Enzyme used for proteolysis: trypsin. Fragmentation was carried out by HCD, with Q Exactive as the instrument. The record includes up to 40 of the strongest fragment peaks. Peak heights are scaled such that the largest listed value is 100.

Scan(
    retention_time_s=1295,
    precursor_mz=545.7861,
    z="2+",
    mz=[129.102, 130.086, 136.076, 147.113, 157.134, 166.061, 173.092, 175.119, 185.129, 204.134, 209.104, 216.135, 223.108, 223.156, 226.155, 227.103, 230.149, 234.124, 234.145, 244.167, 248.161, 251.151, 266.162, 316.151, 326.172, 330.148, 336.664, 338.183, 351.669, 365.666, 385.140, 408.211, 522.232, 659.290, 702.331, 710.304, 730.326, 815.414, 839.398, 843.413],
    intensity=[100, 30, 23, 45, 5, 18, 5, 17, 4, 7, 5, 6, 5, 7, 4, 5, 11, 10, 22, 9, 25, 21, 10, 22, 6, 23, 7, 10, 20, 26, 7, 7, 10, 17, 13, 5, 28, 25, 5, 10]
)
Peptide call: SYRDHAITK
Estimated probability: 0.98
Other candidates: none close
Modifications: none | Error: +0.9 ppm | Intensity explained: 62% | Bonds covered: 5 of 8 | Neutral mass: 1089.558 Da
Fragment assignments:
129.102: y1-H2O
130.086: y1-NH3
136.076: immonium Y
147.113: y1
223.108: a2
230.149: y2-H2O
248.161: y2
330.148: b5^2
365.666: b6^2
522.232: b4
659.290: b5
702.331: a6
730.326: b6
815.414: a7
843.413: b7